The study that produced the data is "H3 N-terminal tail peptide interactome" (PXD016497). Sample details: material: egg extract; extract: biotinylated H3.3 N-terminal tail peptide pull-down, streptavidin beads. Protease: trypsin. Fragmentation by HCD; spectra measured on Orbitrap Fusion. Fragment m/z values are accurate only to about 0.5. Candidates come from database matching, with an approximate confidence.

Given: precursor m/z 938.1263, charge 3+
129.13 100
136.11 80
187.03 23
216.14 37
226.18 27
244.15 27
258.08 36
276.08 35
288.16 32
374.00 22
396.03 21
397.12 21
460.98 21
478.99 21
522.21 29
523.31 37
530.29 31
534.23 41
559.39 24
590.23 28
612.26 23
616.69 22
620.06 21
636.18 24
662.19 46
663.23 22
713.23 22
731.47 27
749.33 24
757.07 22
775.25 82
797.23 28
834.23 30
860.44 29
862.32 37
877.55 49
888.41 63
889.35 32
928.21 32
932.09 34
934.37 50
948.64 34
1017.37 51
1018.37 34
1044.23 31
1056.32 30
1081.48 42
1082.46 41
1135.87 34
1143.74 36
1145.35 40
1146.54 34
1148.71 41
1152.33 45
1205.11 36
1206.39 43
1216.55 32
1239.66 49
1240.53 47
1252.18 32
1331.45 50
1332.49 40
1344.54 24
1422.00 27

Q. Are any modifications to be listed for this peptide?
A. No reportable modification.

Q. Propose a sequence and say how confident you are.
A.
  LGKDFSTLESQFQDAQELLQEETR (confidence 99%)

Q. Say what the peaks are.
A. 775.25 y6 | 888.41 y7 | 1017.37 y8 | 1331.45 y11 | 662.19 y5 | 1206.39 b11 | 534.23 y4 | 1145.35 y9 | 1332.49 y11 isotope | 862.32 b8 | 276.08 y2 | 932.09 prec-H2O+++ | 1146.54 y9 isotope | 1018.37 y8 isotope | 889.35 y7 isotope | 1216.55 y10 | 834.23 b15++ | 749.33 b7 | 663.23 y5 isotope | 397.12 b4-NH3 | 396.03 b4-H2O